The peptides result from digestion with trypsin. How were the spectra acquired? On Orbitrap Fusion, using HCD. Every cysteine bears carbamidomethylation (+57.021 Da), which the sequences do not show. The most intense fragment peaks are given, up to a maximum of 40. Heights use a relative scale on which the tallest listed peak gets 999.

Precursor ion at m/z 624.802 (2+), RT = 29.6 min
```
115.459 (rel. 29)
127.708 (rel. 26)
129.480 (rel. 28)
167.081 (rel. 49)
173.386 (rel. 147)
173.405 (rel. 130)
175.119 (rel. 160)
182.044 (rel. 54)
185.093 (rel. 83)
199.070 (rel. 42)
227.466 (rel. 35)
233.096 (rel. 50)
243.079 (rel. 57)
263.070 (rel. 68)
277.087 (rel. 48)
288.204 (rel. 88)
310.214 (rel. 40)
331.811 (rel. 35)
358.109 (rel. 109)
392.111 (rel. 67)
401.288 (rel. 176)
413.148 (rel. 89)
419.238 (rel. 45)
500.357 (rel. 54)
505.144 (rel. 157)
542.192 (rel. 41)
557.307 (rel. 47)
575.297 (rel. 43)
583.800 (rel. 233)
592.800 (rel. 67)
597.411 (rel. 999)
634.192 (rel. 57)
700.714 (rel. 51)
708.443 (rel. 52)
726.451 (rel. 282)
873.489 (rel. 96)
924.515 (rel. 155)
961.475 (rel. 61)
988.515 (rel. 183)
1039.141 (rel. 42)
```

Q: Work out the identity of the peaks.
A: y1 +R at 175.119, y2 +I at 288.204, y3 +L at 401.288, y4 +V at 500.357, y5 +P at 597.411, y6 +E at 726.451, y7 +M[Oxidation] at 873.489, y8 +D at 988.515, y6-18 at 708.443, y8-64 at 924.515, b2-18 at 243.079, b3-18 at 358.109, b4-18 at 505.144, b5-18 at 634.192, a2 at 233.096, precursor-64^2+ at 592.800, int(DM[Oxidation]) at 263.070, int(M[Oxidation]E) at 277.087, int(PVL) at 310.214, int(DM[Oxidation]E) at 392.111

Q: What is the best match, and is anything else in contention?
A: EMDM[Oxidation]EPVLIR
Probability correct: 99%

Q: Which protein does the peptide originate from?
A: Teichoic acids export ATP-binding protein TagH (tagH, A0A0D8FVE7), residues 327 to 336.

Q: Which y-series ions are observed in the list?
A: y1, y2, y3, y4, y5, y6, y7 and y8.

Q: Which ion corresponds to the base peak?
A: m/z 597.411 is labelled y5, which refers to the last 5 residues (PVLIR), charge 1+.

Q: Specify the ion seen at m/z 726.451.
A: The signal at m/z 726.451 corresponds to y6, namely the last 6 residues (EPVLIR), charge 1+.